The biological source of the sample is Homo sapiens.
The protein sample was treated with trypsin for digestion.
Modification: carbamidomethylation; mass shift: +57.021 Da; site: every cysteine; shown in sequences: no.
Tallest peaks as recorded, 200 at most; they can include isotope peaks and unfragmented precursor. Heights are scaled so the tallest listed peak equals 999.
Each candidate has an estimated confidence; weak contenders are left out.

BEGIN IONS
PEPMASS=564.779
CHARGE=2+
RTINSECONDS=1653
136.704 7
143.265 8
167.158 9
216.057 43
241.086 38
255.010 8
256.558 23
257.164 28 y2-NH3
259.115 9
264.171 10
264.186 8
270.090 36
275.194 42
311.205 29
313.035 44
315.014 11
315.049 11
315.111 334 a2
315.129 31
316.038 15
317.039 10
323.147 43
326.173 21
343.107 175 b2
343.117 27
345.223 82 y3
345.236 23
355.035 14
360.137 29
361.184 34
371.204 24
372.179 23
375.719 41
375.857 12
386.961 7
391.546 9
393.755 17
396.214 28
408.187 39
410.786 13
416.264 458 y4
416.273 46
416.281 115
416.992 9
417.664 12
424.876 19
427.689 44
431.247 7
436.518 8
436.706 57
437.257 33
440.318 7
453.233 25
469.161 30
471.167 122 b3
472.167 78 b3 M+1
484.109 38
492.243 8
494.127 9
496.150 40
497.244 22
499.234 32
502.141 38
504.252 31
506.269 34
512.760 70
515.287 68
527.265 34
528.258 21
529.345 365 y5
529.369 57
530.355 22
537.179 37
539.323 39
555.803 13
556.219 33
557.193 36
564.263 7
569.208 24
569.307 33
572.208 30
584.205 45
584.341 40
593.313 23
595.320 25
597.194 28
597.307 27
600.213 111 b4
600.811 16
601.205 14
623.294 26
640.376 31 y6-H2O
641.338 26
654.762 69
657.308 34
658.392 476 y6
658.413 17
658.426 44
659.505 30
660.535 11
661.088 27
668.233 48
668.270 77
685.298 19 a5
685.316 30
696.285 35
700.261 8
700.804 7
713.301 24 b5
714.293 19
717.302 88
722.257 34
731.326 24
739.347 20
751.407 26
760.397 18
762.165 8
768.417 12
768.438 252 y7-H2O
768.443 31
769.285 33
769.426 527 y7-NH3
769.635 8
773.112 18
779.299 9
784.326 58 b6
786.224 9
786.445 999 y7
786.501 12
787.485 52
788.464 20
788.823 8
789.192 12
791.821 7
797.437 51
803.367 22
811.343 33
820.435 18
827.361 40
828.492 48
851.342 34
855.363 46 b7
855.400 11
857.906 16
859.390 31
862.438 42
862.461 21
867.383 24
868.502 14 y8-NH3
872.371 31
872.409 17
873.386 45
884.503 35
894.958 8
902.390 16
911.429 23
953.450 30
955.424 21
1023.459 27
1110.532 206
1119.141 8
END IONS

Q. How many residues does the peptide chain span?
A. Number of residues: 9.

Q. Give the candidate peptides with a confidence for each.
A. Y[Phospho]VQELAAVR (99%)

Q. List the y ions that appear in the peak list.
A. y3, y4, y5, y6 and y7.